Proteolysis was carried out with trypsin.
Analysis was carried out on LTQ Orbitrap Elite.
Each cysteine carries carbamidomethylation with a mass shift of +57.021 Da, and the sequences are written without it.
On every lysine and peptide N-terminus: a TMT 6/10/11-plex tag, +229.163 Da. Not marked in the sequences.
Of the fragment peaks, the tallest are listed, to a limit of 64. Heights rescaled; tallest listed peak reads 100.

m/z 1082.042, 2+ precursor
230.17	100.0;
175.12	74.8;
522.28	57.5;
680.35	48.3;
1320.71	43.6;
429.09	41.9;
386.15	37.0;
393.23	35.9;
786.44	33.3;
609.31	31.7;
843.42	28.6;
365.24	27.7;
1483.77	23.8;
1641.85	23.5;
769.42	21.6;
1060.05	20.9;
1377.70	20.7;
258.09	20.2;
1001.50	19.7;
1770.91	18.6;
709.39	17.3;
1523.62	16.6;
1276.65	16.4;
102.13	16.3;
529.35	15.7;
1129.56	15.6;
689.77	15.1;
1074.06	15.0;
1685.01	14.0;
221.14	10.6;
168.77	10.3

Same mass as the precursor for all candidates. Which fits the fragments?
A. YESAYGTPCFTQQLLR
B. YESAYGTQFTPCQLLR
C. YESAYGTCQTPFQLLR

Answer: B (YESAYGTQFTPCQLLR).

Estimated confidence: 99%
Peak labels:
y1: 175.12
tag ion: 230.17
internal PC: 258.09
a1: 365.24
b1: 393.23
b2: 522.28
y4: 529.35
b3: 609.31
b4: 680.35
y6-NH3: 769.42
y6: 786.44
b5: 843.42
b7: 1001.50
b8: 1129.56
y11: 1320.71
y12: 1483.77
y14: 1641.85